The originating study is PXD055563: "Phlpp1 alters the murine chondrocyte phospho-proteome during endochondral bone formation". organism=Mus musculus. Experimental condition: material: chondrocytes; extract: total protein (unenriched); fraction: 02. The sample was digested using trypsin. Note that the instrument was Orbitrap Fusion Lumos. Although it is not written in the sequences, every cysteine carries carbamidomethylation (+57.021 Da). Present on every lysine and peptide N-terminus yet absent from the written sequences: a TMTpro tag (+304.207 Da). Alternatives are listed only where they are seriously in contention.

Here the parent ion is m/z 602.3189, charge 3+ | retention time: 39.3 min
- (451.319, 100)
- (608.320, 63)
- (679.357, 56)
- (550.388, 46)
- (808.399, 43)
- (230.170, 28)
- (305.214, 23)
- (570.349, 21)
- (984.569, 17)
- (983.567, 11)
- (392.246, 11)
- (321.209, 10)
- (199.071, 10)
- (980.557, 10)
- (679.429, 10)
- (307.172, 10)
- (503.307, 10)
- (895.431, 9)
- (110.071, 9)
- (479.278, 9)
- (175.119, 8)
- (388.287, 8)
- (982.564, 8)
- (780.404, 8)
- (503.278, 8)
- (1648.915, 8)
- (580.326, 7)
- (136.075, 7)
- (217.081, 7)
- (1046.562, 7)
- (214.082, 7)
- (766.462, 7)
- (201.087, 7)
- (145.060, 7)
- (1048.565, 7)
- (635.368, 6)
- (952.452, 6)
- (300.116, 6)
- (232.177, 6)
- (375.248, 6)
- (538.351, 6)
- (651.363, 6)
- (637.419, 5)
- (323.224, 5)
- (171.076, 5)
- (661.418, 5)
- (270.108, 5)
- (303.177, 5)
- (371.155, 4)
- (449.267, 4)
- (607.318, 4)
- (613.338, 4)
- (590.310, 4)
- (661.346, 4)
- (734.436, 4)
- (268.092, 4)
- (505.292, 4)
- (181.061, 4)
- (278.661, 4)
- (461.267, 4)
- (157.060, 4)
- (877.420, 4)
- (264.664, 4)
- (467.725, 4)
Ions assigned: 145.060 is SG internal; 199.071 is SE-18 internal; 201.087 is EA internal; 217.081 is SE internal; 305.214 is whole tag; 392.246 is b(1); 451.319 is y(1); 461.267 is b(2)-18; 479.278 is b(2); 550.388 is y(2); 580.326 is a(3); 590.310 is b(3)-18; 608.320 is b(3); 651.363 is a(4); 661.346 is b(4)-18; 661.418 is y(3)-18; 679.357 is b(4); 679.429 is y(3); 766.462 is y(4); 780.404 is a(5); 808.399 is b(5); 877.420 is b(6)-18; 895.431 is b(6); 952.452 is b(7)
Peptide matches:
1) SSEAESGSSEVK (prob. 0.99)
PTMs: only the fixed ones; Calculated mass: 1803.9347 Da; Mass error: +0.1 ppm; Explained intensity: 60%; Backbone bonds with an ion: 11 of 11; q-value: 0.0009; Protein: Small ribosomal subunit protein mS22 (Mrps22, Q9CXW2); Position in protein: 54-65; Precursor neutral mass: 1803.935 Da; Termini: one end was not made by the enzyme; Order taken from the database: none